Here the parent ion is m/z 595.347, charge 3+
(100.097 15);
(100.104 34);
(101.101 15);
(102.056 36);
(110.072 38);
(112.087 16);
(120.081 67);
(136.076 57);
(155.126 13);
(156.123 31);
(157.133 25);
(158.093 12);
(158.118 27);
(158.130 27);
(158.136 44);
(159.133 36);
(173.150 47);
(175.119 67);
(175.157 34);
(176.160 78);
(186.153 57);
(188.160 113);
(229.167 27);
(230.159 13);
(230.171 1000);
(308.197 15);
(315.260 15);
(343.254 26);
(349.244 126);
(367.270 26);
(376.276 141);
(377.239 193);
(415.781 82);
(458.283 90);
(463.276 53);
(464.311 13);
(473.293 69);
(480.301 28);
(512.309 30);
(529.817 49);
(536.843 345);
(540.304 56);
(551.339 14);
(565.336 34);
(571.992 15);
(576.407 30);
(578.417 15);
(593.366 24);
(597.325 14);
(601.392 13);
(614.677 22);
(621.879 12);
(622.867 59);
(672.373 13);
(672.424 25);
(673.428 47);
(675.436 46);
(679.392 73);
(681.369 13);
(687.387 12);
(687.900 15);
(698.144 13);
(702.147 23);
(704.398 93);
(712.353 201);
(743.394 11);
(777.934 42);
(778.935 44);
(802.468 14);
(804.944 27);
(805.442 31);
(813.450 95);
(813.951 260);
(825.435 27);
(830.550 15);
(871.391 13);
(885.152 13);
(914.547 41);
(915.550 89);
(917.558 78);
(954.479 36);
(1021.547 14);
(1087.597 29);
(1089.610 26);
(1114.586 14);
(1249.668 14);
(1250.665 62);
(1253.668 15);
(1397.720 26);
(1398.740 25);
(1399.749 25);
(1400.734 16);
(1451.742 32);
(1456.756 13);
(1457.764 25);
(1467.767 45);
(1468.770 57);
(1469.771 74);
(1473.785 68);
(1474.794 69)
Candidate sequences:
1. [+229.1629]-FYGDLEK[+229.1629]D[-18.0106]K[+229.1629] [probable]
PTMs: a TMT 6/10/11-plex tag on the N-terminus, a TMT 6/10/11-plex tag on K7, dehydration on D8 and a TMT 6/10/11-plex tag on K9
Chemical formula: C75[13C]12H133N14[15N]3O22
Monoisotopic mass: 1783.0125 Da
Matched intensity: 48%
Bond coverage: 8 of 8
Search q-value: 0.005
Observed mass: 1783.019 Da
Order not fixed by the main ion series: none
Annotation: 102.056 -> immonium E, 120.081 -> immonium F, 136.076 -> immonium Y, 230.171 -> intact tag, 349.244 -> a1, 376.276 -> y1, 377.239 -> b1, 415.781 -> y3++, 473.293 -> y2, 480.301 -> y4++, 512.309 -> a2, 536.843 -> y5++, 540.304 -> b2, 597.325 -> b3, 622.867 -> y7++, 704.398 -> y8++, 712.353 -> b4, 825.435 -> b5, 830.550 -> y3, 954.479 -> b6

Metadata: Species of origin: Mus musculus. Recorded for this sample: strain: C57BL/6 background; material: tibialis anterior muscle; health: mixed: healthy and Duchenne muscular dystrophy models; time: 80 weeks of age; multiplexed genotypes: wild type, mdx, mdx52 (3 mice each); fraction: IEF fraction 60. Protease for the digest: trypsin. Setup: Q Exactive, HCD.